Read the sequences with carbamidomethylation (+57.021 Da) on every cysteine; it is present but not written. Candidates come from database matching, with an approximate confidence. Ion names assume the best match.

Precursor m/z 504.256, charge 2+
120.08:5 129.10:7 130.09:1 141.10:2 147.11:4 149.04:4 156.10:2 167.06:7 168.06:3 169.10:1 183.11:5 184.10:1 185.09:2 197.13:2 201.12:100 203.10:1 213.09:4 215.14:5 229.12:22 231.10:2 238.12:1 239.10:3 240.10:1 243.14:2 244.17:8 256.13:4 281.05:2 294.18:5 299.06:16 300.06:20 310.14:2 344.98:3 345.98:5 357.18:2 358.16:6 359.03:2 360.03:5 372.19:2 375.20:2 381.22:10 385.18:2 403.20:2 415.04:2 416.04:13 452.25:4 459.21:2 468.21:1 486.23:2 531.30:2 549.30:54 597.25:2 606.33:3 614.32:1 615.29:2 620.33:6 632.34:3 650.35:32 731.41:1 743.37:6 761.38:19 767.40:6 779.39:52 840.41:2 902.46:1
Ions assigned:
y1 +K: 147.11
y2 +F: 294.18
y3 +S: 381.22
y4 +A: 452.25
y5 +P: 549.30
y6 +T: 650.35
y7 +E: 779.39
b2 +DL: 229.12
b3 +E: 358.16
b4 +T: 459.21
y1-H2O: 129.10
y1-NH3: 130.09
y5-H2O: 531.30
y6-H2O: 632.34
y7-H2O: 761.38
a2: 201.12
int(PA-CO): 141.10
int(PA): 169.10
int(ET-CO): 203.10
int(ET-H2O): 213.09
int(LE-CO): 215.14
int(ET): 231.10
int(PAS-H2O): 238.12
int(LE): 243.14
int(PAS): 256.13
int(PASF): 403.20
imm F: 120.08
Call: DLETPASFK, 99%
Modified residues: none
Formula: C45H70N10O16
Calculated monoisotopic mass: 1006.4971 Da
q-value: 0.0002
Taxon: Trichoplusia ni
Precursor neutral mass: 1006.497 Da

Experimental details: Species listed for the study: Spodoptera frugiperda and Trichoplusia ni. Recorded for this sample: strain: High Five; material: cells; extract: tryptic peptides, high pH reversed-phase prefractionated; method: MaxQuant Andromeda peak list, HCD FTMS. The protease used was trypsin. Fragment peaks have been charge-reduced to 1+ wherever their charge could be determined.